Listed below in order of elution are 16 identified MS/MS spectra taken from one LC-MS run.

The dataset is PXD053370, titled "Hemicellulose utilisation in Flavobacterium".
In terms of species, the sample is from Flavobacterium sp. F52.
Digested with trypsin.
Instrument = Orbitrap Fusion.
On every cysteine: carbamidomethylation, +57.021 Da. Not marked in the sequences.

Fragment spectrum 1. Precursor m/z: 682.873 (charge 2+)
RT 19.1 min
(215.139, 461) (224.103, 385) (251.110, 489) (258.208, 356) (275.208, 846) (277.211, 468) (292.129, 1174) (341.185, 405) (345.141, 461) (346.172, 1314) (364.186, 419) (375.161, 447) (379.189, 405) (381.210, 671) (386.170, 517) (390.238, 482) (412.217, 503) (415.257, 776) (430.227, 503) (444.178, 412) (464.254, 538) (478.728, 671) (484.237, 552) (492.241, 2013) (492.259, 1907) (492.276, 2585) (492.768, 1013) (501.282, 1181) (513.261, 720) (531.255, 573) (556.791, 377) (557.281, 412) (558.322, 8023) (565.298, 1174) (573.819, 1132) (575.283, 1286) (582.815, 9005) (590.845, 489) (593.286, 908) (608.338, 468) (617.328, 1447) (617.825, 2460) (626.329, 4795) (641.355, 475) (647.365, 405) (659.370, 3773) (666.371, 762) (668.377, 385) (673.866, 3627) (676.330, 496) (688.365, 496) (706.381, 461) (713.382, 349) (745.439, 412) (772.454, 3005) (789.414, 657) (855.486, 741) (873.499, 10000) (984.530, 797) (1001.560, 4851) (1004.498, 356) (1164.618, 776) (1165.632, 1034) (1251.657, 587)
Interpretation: ISYQTLTPADKK 99%
Intensity explained: 81%
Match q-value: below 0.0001
Source protein: GTP pyrophosphokinase (relA, A0AAC9CXN3)
Location: 23-34
Stretches of unproven order: P8-A9
Peak assignments: 873.499 (y8+), 582.815 (y10++), 558.322 (y5+), 1001.560 (y9+), 626.329 (y11++), 659.370 (y6+), 673.866 (p-H2O++), 772.454 (y7+), 492.276 (y9-H2O++), 617.825 (y11-NH3++), 492.241 (b4+), 617.328 (y11-H2O++), 346.172 (b3-H2O+), 575.283 (b5-H2O+), 501.282 (y9++), 292.129 (internal-YQ), 565.298 (a5+), 573.819 (y10-H2O++), 492.768 (y9-NH3++), 593.286 (b5+), 275.208 (y2+), 984.530 (y9-NH3+), 1164.618 (y10+), 855.486 (y8-H2O+), 789.414 (b7-H2O+), 1251.657 (y11+), 412.217 (internal-PADK), 688.365 (b6-H2O+), 390.238 (y3+), 641.355 (y6-H2O+), 215.139 (internal-TL), 706.381 (b6+), 364.186 (b3+)

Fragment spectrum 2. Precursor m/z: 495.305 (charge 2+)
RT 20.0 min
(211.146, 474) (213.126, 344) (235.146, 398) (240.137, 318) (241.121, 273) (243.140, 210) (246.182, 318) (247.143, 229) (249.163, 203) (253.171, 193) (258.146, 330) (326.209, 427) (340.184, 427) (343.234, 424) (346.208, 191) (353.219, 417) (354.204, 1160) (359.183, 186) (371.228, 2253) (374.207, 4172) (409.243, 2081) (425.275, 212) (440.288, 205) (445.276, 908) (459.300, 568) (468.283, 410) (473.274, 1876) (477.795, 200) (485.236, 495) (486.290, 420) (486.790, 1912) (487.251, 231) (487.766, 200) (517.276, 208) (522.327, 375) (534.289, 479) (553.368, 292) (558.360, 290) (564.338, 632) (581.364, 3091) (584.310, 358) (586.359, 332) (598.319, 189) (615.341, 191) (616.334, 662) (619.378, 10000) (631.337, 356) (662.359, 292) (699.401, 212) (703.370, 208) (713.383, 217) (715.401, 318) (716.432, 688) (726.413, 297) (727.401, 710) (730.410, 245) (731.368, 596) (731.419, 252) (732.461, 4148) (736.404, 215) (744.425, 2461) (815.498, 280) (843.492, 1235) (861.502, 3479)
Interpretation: KEIPLYVK 99%
Intensity explained: 79%
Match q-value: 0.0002
Stretches of unproven order: none
Peak assignments: 619.378 (y5+), 374.207 (internal-PLY), 732.461 (y6+), 861.502 (y7+), 581.364 (b5+), 744.425 (b6+), 371.228 (b3+), 409.243 (y3+), 486.790 (p-NH3++), 473.274 (internal-PLYV), 843.492 (b7+), 354.204 (b3-NH3+), 727.401 (b6-NH3+), 716.432 (a6+), 564.338 (b5-NH3+), 340.184 (internal-EIP), 343.234 (a3+), 353.219 (b3-H2O+), 468.283 (b4+), 522.327 (y4+), 258.146 (b2+), 240.137 (b2-H2O+), 246.182 (y2+), 726.413 (b6-H2O+), 553.368 (a5+), 815.498 (a7+), 241.121 (b2-NH3+), 440.288 (a4+)

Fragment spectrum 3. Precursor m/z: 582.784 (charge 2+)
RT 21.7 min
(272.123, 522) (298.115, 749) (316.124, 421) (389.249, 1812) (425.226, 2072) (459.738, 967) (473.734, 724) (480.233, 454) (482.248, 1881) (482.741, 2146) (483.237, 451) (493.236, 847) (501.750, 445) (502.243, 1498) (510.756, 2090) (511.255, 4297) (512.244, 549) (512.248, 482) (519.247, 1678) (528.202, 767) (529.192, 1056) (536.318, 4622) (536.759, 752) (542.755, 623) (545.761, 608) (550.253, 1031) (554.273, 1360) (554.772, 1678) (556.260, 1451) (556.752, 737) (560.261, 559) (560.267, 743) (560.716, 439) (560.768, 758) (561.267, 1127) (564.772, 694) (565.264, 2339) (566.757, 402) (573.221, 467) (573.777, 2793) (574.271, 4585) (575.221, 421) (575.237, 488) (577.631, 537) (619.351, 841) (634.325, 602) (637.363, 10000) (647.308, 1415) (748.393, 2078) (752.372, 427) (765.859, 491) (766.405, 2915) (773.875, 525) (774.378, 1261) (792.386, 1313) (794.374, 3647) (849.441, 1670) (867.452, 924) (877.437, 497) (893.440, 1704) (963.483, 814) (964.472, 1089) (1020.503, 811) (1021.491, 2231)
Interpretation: DGVVFQGTDAR 90%
Intensity explained: 18%
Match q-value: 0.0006
Stretches of unproven order: D1-V3, G7-R11
Peak assignments: 574.271 (p-NH3++), 794.374 (y7+), 573.777 (p-H2O++), 893.440 (y8+), 519.247 (y5+), 647.308 (y6+), 272.123 (b3+)

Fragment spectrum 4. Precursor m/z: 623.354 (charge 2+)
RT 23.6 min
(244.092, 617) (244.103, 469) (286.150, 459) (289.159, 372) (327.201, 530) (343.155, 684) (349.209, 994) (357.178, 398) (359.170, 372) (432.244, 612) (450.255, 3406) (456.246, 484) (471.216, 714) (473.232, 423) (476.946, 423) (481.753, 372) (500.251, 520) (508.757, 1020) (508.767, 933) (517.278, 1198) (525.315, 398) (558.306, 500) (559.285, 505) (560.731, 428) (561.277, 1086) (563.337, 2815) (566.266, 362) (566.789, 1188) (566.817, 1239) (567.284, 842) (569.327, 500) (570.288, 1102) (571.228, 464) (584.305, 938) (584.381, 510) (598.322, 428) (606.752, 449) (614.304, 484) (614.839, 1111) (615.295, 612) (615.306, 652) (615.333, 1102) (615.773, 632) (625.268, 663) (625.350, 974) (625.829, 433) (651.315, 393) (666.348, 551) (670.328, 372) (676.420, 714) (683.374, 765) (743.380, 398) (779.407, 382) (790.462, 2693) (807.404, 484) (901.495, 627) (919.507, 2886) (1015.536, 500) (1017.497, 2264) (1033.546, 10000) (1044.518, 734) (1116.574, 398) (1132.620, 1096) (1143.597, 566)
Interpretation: IVNENLITTTK 98%
Intensity explained: 60%
Stretches of unproven order: T9-K11
Peak assignments: 1033.546 (y9+), 450.255 (y4+), 919.507 (y8+), 563.337 (y5+), 790.462 (y7+), 566.817 (y10++), 517.278 (y9++), 614.839 (p-NH3++), 570.288 (b5+), 1132.620 (y10+), 349.209 (y3+), 508.767 (y9-NH3++), 683.374 (b6+), 471.216 (internal-NENL), 676.420 (y6+), 901.495 (y8-H2O+), 244.092 (internal-NE), 432.244 (y4-H2O+), 666.348 (b6-NH3+), 327.201 (b3+), 558.306 (y10-NH3++), 1015.536 (y9-H2O+), 456.246 (b4+), 357.178 (internal-ENL)

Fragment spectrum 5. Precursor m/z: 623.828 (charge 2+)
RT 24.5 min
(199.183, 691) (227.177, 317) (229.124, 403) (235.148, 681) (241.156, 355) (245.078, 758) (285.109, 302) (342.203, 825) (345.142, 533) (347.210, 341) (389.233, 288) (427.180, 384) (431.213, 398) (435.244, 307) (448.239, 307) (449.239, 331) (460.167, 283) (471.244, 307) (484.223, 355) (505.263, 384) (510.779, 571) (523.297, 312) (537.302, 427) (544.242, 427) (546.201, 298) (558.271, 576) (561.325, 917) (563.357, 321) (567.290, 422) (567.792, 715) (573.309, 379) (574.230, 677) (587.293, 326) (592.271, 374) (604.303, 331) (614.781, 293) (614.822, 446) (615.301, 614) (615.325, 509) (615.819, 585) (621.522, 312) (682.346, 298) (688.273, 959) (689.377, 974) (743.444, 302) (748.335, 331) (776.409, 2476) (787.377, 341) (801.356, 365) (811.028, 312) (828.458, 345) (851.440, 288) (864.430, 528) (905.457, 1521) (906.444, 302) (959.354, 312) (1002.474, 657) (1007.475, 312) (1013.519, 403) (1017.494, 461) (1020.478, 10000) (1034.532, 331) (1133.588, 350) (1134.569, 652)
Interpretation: LIDESQLDVSK 99%
Intensity explained: 57%
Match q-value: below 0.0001
Source protein: Transcription elongation factor GreA (greA, A0A1G5AN50)
Location: 75-85
Stretches of unproven order: D8-V9, S10-K11
Peak assignments: 1020.478 (y9+), 776.409 (y7+), 905.457 (y8+), 689.377 (y6+), 561.325 (y5+), 342.203 (b3+), 245.078 (internal-DE), 199.183 (a2+), 1002.474 (y9-H2O+), 558.271 (b5+), 345.142 (internal-ESQ), 615.325 (p-NH3++), 614.822 (p-H2O++), 567.290 (y10++), 1013.519 (b9+), 431.213 (y4-NH3+), 1133.588 (y10+), 227.177 (b2+), 448.239 (y4+), 471.244 (b4+), 460.167 (internal-DESQ)

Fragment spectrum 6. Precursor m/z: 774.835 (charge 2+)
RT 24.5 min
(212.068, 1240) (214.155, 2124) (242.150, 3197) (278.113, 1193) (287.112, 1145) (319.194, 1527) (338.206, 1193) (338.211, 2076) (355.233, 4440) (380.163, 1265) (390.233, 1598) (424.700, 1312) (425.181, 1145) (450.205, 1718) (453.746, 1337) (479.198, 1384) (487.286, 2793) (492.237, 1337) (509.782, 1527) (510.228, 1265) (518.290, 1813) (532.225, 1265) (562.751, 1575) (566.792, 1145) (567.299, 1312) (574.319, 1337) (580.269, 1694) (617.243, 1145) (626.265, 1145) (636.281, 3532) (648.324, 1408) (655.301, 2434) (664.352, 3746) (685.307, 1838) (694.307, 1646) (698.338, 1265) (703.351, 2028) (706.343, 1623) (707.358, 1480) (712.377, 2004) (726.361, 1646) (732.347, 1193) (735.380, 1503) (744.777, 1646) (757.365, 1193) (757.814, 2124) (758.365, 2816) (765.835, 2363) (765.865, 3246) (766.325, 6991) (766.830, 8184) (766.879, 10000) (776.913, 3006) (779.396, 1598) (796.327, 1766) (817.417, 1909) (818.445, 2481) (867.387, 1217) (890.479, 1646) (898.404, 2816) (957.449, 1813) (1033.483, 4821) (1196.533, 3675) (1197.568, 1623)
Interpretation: YNFSEEDFRGER 90%
Intensity explained: 21%
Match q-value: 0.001
Stretches of unproven order: Y1-N2, S4-D7, F8-R12
Peak assignments: 766.830 (p-NH3++ M+1), 766.325 (p-NH3++), 664.352 (y5+), 636.281 (y10++), 765.835 (p-H2O++), 562.751 (y9++), 510.228 (y8-H2O++), 278.113 (b2+), 425.181 (b3+)

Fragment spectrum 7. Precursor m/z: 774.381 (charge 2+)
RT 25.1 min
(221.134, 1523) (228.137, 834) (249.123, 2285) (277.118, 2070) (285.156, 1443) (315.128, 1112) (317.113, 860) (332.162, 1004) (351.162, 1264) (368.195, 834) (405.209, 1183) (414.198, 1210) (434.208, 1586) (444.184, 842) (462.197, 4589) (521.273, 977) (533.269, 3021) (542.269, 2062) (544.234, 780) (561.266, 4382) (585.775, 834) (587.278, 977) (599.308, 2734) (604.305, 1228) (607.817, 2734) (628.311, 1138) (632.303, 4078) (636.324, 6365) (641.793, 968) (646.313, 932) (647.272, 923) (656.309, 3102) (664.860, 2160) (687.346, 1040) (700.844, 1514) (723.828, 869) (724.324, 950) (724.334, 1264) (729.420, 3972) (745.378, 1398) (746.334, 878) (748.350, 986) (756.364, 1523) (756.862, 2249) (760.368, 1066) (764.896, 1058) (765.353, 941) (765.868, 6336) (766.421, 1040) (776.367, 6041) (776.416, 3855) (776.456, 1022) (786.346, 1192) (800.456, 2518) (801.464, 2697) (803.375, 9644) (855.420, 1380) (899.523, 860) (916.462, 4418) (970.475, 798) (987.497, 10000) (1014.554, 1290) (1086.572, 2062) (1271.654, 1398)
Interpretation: FEGQIAVFNHNGSK 95%
Intensity explained: 40%
Stretches of unproven order: I5-A6, N11-K14
Peak assignments: 803.375 (y7+), 636.324 (y12++), 765.868 (p-NH3++), 462.197 (b4+), 656.309 (y6+), 599.308 (y11-NH3++), 607.817 (y11++), 249.123 (a2+), 277.118 (b2+), 542.269 (y5+), 1086.572 (y10+), 700.844 (y13++), 745.378 (b7+), 1271.654 (y12+), 786.346 (y7-NH3+), 405.209 (y4+), 628.311 (b6-H2O+), 315.128 (internal-EGQ), 646.313 (b6+), 444.184 (b4-H2O+)

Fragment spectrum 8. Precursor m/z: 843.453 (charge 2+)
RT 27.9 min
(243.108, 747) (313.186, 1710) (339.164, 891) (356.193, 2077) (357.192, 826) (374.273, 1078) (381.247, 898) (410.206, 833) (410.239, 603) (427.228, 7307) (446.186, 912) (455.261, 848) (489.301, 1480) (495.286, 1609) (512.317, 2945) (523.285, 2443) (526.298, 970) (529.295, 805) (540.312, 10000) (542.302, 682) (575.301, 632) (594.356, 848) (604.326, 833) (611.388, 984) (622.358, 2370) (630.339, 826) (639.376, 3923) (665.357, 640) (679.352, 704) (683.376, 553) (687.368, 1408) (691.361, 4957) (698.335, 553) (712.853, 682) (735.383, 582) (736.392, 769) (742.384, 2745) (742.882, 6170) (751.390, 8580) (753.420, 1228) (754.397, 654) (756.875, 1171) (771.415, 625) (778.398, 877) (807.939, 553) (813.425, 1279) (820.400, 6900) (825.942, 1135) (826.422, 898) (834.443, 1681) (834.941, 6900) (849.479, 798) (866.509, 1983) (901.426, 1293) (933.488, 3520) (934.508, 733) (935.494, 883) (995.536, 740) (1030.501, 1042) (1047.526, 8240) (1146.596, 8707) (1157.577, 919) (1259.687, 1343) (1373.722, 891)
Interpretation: AIQNLVNIESDDKVK 99%
Intensity explained: 83%
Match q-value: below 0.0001
Stretches of unproven order: K13-K15
Peak assignments: 540.312 (b5+), 1146.596 (y10+), 751.390 (y13++), 1047.526 (y9+), 427.228 (b4+), 820.400 (y7+), 834.941 (p-NH3++), 742.882 (y13-NH3++), 691.361 (y6+), 639.376 (b6+), 933.488 (y8+), 512.317 (a5+), 742.384 (y13-H2O++), 523.285 (b5-NH3+), 622.358 (b6-NH3+), 356.193 (internal-IQN), 866.509 (b8+), 313.186 (b3+), 834.443 (p-H2O++), 489.301 (y4+), 687.368 (y12++), 1259.687 (y11+), 753.420 (b7+), 374.273 (y3+), 1030.501 (y9-NH3+), 611.388 (a6+), 446.186 (internal-SDDK), 1373.722 (y12+), 455.261 (internal-QNLV), 410.206 (b4-NH3+), 604.326 (y5+), 630.339 (y11++), 849.479 (b8-NH3+), 736.392 (b7-NH3+), 243.108 (internal-QN), 995.536 (b9+), 807.939 (y14++)

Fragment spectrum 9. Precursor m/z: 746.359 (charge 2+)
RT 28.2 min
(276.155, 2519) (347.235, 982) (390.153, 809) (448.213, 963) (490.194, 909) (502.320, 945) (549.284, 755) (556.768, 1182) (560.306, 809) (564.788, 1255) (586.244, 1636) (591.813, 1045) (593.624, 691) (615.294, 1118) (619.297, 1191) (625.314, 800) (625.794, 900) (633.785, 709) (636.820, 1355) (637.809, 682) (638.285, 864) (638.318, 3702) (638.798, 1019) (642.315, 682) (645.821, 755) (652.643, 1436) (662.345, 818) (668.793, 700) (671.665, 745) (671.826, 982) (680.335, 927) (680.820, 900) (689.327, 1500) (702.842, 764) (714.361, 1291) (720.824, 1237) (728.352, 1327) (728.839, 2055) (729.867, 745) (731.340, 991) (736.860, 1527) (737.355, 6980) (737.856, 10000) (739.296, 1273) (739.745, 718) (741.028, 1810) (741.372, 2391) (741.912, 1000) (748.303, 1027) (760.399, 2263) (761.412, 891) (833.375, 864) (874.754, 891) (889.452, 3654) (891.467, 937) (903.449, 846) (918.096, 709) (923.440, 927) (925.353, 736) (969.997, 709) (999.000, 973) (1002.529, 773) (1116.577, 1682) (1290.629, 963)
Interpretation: NSSSNLEEEIIEK 99%
Intensity explained: 42%
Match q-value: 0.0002
Stretches of unproven order: E12-K13
Peak assignments: 737.856 (p-NH3++), 737.355 (p-H2O++), 889.452 (y7+), 276.155 (y2+), 760.399 (y6+), 1116.577 (y9+), 586.244 (b6-NH3+), 689.327 (y12++), 636.820 (y11-H2O++), 1290.629 (y11+), 502.320 (y4+), 680.335 (y12-H2O++), 490.194 (b5+), 680.820 (y12-NH3++), 1002.529 (y8+), 645.821 (y11++)

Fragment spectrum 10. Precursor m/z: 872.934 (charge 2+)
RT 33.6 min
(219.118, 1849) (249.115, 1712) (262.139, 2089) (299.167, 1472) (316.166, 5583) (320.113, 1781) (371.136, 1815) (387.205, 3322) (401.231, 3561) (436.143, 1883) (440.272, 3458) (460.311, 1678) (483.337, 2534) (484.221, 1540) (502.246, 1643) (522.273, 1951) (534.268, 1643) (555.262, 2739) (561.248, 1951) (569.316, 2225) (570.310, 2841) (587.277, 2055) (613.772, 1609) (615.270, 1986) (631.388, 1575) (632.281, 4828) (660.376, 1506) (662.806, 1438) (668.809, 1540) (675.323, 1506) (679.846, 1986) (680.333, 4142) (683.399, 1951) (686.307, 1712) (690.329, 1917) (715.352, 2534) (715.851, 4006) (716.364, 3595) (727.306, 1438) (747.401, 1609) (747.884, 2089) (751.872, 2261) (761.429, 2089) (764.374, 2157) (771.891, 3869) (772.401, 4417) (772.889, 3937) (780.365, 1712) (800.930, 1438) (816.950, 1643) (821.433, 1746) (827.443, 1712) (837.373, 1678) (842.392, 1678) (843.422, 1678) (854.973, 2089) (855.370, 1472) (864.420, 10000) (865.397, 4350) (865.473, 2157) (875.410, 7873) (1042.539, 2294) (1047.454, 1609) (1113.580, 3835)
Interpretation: AMLANMACSLIEHKR 99%
Intensity explained: 34%
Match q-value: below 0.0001
Stretches of unproven order: A1-M2, N5-M6, C8-I11, H13-R15
Peak assignments: 864.420 (p-NH3++), 316.166 (b3+), 632.281 (b6+), 715.851 (y12++ M+1), 771.891 (y13++), 1113.580 (y9+), 440.272 (y3+), 387.205 (b4+), 715.352 (y12++), 1042.539 (y8+), 569.316 (y4+), 865.473 (y7-NH3+), 615.270 (b6-NH3+), 679.846 (y11++), 686.307 (b7-NH3+), 484.221 (b5-NH3+)

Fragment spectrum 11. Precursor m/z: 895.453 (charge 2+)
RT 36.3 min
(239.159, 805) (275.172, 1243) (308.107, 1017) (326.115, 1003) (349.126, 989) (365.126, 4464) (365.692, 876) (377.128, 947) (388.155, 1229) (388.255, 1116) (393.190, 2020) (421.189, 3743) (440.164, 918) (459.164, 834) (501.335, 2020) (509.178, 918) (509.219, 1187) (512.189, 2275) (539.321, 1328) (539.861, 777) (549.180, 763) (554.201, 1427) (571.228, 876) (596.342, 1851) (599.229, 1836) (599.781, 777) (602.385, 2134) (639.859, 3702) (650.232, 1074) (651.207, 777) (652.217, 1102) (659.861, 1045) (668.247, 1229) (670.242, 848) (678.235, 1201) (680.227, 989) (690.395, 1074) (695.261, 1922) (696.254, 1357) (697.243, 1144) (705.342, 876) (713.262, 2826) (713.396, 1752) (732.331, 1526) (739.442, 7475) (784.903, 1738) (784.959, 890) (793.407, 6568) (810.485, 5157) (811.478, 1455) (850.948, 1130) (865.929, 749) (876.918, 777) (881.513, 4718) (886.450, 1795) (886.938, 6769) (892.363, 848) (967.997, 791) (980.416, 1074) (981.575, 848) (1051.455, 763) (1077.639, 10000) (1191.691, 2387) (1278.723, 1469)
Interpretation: GFCFSNPVAAHTLLQK 99%
Intensity explained: 69%
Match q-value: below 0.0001
Source protein: Uroporphyrinogen decarboxylase (hemE, A0AAC9D139)
Location: 178-193
Stretches of unproven order: G1-F2, P7-V8, Q15-K16
Peak assignments: 1077.639 (y10+), 739.442 (y6+), 886.938 (p-NH3++), 793.407 (y14++), 810.485 (y7+), 881.513 (y8+), 365.126 (b3+), 639.859 (y12++), 713.262 (b6+), 1191.691 (y11+), 512.189 (b4+), 602.385 (y5+), 501.335 (y4+), 695.261 (b6-H2O+), 596.342 (y11++), 599.229 (b5+), 886.450 (p-H2O++), 713.396 (y13++), 784.903 (y14-NH3++), 1278.723 (y12+), 696.254 (b6-NH3+), 539.321 (y10++), 275.172 (y2+), 388.255 (y3+), 980.416 (b9+), 308.107 (internal-FC), 509.178 (internal-CFSN), 571.228 (a5+), 892.363 (b8-NH3+), 1051.455 (b10+)

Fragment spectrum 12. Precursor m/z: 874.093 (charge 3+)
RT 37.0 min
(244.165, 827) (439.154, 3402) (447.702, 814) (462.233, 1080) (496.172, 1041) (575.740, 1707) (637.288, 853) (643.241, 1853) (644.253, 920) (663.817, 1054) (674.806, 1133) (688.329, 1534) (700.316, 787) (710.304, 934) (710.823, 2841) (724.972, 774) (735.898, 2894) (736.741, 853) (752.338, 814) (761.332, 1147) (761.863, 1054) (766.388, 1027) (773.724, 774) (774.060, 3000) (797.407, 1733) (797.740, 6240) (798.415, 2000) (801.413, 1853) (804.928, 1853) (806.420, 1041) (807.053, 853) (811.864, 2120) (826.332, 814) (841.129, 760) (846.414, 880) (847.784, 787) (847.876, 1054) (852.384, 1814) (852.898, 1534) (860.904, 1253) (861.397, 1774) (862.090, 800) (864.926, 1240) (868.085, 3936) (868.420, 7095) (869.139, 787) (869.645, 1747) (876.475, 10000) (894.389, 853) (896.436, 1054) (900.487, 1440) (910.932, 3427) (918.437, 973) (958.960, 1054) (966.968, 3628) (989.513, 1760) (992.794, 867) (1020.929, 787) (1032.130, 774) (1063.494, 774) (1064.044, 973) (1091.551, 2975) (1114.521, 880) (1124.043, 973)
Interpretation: DDAHGFGALEHPTATTVVLPESMPK 90%
Intensity explained: 40%
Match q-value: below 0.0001
Stretches of unproven order: G7-H11, P12-T13, T15-V17, P20-E21, S22-M23, P24-K25
Peak assignments: 868.420 (p-NH3+++), 868.085 (p-H2O+++), 966.968 (b19++), 439.154 (b4+), 1091.551 (y21++), 735.898 (y14++), 643.241 (b6+), 801.413 (y7+), 989.513 (y19++), 797.407 (y23+++), 575.740 (b11++), 688.329 (y6+), 900.487 (y8+), 860.904 (b17++), 674.806 (b13++), 462.233 (y4+), 496.172 (b5+), 710.304 (b14++), 1114.521 (b22-H2O++), 244.165 (y2+), 773.724 (y22+++)

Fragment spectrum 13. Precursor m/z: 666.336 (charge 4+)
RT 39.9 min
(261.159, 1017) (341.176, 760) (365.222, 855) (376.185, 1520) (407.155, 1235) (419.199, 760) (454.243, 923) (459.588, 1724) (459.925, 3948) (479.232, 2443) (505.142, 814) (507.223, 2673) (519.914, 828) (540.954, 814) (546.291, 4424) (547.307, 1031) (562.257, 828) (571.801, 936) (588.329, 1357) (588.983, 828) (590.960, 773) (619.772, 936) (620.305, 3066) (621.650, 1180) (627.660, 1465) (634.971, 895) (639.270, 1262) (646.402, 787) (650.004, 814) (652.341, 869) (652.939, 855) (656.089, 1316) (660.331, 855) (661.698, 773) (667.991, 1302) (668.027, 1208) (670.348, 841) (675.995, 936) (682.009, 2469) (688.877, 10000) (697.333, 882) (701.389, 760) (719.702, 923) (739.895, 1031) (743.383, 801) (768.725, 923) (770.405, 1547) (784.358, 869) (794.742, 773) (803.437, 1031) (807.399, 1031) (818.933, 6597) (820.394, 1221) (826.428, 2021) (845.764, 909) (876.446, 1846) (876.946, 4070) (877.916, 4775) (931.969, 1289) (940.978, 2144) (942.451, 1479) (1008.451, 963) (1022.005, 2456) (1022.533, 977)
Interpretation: MIDFIYQDPYPILKDDTQYRK 90%
Intensity explained: 40%
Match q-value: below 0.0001
Stretches of unproven order: M1-F4, Y6-Q7, P11-K21
Peak assignments: 688.877 (y11++), 818.933 (y13++), 546.291 (y13+++), 620.305 (b5+), 507.223 (b4+), 1022.005 (y16++), 479.232 (a4+), 876.446 (y14++), 459.588 (y11+++), 770.405 (y12++), 376.185 (internal-IDF), 931.969 (y15-NH3++), 407.155 (internal-YQD), 1008.451 (b8-H2O+)

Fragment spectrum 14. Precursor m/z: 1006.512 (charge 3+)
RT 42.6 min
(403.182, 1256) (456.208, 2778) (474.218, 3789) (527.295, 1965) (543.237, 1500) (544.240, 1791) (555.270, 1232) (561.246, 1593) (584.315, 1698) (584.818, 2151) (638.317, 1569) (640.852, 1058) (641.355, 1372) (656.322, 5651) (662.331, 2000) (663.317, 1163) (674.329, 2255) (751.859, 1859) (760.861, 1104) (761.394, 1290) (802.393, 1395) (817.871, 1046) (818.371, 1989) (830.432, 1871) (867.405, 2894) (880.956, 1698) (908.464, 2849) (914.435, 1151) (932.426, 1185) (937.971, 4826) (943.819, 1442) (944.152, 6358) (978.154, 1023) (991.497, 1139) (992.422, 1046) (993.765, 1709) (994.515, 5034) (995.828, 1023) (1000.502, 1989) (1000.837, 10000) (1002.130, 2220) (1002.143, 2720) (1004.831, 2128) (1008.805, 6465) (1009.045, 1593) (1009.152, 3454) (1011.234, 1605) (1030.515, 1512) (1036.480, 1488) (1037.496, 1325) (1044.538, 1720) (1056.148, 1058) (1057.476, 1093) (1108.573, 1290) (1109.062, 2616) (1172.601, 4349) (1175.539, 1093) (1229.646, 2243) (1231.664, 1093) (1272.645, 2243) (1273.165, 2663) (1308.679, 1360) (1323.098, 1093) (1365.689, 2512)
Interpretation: STVDASIQEVLDTNTYINGPLVHQFQK 90%
Intensity explained: 45%
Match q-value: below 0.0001
Stretches of unproven order: S1-T2, E9-V10, D12-Y16, G19-K27
Peak assignments: 1000.837 (p-NH3+++), 656.322 (b7-H2O+), 994.515 (y17++), 937.971 (y16++), 1172.601 (y20++), 474.218 (b5+), 456.208 (b5-H2O+), 1365.689 (y24++), 674.329 (b7+), 1272.645 (y22++), 584.818 (y10++ M+1), 1000.502 (p-H2O+++), 527.295 (y9++), 584.315 (y10++), 561.246 (b6+), 1030.515 (b10+), 543.237 (b6-H2O+), 943.819 (y25+++), 802.393 (b8+), 641.355 (y11++ M+1), 1108.573 (y19++), 403.182 (b4+), 640.852 (y11++)

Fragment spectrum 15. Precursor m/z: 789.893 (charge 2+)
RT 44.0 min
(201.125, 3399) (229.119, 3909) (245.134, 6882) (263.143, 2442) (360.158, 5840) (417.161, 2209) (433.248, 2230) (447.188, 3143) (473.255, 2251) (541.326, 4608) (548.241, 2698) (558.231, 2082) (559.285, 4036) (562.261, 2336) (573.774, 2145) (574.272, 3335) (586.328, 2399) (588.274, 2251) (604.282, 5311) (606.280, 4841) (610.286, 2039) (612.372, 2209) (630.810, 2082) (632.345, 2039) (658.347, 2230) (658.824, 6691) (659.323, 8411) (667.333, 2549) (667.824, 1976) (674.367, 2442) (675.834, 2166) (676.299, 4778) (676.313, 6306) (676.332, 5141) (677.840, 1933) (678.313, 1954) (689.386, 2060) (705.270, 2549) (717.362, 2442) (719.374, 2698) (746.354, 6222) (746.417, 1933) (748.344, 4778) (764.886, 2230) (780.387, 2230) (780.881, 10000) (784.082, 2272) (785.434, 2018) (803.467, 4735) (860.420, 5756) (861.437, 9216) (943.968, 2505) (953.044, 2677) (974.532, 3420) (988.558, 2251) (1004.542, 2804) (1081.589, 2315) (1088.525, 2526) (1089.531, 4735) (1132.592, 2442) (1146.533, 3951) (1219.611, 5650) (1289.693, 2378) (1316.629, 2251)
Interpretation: DLMSEEAKLELGML 90%
Intensity explained: 33%
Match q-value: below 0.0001
Stretches of unproven order: D1-L2, K8-E10, L11-G12, M13-L14
Peak assignments: 780.881 (p-H2O++), 659.323 (b12++ M+1), 658.824 (b12++), 360.158 (b3+), 1219.611 (y11+), 803.467 (y7+), 1146.533 (b10+), 229.119 (b2+), 201.125 (a2+), 447.188 (b4+), 705.270 (b6+), 263.143 (y2+), 1132.592 (y10+), 1316.629 (b12+), 433.248 (y4+), 417.161 (internal-SEEA), 675.834 (y12++), 573.774 (b10++)

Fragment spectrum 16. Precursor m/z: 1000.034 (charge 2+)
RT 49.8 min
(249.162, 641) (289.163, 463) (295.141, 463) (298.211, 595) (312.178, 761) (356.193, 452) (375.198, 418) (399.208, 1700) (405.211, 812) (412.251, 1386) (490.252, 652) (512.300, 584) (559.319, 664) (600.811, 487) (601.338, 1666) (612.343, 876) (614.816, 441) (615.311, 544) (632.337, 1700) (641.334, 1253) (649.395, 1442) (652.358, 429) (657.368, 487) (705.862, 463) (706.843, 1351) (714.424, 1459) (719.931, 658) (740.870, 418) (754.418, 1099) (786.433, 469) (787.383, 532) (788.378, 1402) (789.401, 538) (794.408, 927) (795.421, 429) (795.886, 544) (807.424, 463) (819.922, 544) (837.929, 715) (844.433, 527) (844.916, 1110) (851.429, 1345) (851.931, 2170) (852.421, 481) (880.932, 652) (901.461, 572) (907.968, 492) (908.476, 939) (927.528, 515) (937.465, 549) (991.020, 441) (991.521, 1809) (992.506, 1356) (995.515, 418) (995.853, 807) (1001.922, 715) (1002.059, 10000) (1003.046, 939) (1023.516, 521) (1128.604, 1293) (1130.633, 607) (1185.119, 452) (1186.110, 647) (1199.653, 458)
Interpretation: AILNFNDSGLSILEISHR 99%
Intensity explained: 26%
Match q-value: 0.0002
Source protein: Phosphoserine aminotransferase (serC, A0A444VUA8)
Location: 24-41
Stretches of unproven order: A1-I2, N6-I12, E14-I15, H17-R18
Peak assignments: 851.931 (y15++ M+1), 991.521 (p-NH3++), 399.208 (y3+), 412.251 (b4+), 851.429 (y15++), 641.334 (y5+), 754.418 (y6+), 908.476 (y16++ M+1), 794.408 (y14++), 312.178 (y2+), 559.319 (b5+), 298.211 (b3+), 907.968 (y16++), 991.020 (p-H2O++)